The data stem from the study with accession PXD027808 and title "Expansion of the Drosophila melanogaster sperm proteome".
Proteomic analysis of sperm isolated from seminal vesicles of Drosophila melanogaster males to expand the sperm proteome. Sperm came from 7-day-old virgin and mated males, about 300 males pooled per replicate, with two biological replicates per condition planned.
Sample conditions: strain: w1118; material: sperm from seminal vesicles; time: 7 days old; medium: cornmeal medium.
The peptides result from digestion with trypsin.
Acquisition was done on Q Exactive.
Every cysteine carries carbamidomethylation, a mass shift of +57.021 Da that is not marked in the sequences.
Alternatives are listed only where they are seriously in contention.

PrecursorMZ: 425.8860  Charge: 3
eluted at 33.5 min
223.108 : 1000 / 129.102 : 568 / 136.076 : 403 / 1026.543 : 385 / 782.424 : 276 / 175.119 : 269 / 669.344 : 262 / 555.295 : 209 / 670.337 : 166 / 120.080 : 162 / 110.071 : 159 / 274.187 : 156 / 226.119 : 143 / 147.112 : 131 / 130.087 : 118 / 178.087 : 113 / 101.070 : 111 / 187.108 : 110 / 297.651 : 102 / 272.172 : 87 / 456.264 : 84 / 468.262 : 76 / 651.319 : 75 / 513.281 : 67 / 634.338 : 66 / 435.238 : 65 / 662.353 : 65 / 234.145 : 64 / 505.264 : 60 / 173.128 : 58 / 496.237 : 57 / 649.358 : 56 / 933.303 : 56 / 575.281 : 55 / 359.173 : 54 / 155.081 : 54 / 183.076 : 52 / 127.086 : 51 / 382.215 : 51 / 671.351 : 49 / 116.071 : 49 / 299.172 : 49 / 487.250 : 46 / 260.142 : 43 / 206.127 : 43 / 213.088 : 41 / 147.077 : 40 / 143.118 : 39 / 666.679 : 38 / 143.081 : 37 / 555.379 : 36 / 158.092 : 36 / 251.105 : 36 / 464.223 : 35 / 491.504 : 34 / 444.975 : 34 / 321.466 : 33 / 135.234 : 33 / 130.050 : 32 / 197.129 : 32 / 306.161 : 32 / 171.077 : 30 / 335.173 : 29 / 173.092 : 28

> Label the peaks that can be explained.
175.119 y1 +R, 274.187 y2 +V, 206.127 y3²⁺ +H, 468.262 y4 +G, 555.295 y5 +S, 669.344 y6 +N, 335.173 y6²⁺, 782.424 y7 +L, 513.281 y9²⁺ +DK, 251.105 b2 +SY, 158.092 y1-NH3, 223.108 a2, 110.071 imm H, 136.076 imm Y

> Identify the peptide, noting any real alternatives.
- SYDKLNSGHVR (confidence 99%)